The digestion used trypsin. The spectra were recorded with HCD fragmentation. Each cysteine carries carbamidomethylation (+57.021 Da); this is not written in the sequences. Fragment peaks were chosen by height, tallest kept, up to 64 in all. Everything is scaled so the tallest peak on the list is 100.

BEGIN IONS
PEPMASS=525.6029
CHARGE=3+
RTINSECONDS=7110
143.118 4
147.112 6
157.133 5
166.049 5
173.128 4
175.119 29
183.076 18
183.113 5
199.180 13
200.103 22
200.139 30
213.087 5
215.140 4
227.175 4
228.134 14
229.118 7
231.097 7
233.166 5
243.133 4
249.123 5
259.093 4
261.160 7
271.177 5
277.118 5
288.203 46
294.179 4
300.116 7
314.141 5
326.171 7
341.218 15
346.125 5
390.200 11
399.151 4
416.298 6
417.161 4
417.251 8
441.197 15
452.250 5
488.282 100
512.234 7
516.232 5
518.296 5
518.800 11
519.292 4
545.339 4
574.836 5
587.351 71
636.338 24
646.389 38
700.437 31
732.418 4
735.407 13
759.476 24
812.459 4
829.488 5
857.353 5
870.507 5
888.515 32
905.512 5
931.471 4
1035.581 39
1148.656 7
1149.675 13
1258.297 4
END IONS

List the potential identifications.
ETIDASEELVAEIR
Estimated confidence: 99%

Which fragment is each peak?
175.119 y1
213.087 b2-18
215.140 int TI
229.118 int ID
231.097 b2
243.133 int EL
259.093 int EE
271.177 y2-17
288.203 y2
294.179 y5^2
326.171 b3-18
346.125 int SEE
417.161 int ASEE
441.197 b4-18
488.282 y4
512.234 b5-18
587.351 y5
700.437 y6
857.353 b8-18
Probable second peptide in the scan: AQNLLFEITELKR, 3+, precursor 525.64. Ions: b2 200.103, y3 416.298, y4 545.339, y5 646.389, y6 759.476, y7 888.515, y8 1035.581